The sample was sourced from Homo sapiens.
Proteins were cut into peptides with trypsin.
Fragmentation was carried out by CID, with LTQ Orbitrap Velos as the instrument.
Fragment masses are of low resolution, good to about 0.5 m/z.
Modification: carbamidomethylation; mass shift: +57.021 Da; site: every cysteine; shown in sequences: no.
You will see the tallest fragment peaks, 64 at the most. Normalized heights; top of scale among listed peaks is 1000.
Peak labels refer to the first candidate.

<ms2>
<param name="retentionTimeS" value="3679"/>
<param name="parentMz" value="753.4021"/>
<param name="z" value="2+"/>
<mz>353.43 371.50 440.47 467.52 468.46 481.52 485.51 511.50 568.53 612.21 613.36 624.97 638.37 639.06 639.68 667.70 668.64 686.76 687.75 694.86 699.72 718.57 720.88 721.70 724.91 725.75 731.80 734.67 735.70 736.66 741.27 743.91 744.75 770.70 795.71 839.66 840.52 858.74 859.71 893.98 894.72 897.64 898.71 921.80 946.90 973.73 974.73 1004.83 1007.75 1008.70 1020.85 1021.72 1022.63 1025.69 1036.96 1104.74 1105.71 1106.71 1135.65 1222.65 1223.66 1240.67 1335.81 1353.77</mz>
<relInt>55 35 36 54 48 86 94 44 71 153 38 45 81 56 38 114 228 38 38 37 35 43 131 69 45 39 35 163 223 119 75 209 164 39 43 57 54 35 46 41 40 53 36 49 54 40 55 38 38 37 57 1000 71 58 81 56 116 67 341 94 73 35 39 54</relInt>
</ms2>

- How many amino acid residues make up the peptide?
  13 amino acid residues.

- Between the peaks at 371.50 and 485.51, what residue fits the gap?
  The separation is 114.01, consistent with asparagine (N) at residue mass 114.04.

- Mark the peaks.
  - y4, 481.52
- y5 +W, 667.70
- y6 +Q, 795.71
- y8 +PE, 1021.72
- y8++, 511.50
- y9 +N, 1135.65
- y9++, 568.53
- y11++ +SL, 668.64
- b4, 371.50
- b5 +N, 485.51
- b8 +PEQ, 839.66
- b9 +W, 1025.69
- b11 +SQ, 1240.67
- b12 +L, 1353.77
- b4-H2O, 353.43
- b5-H2O, 467.52
- b9-H2O, 1007.75
- b11-H2O, 1222.65
- y8 M+1, 1022.63

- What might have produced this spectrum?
  GISLNPEQWSQLK(+6.02) (0.99)

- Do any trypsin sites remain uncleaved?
  No, none.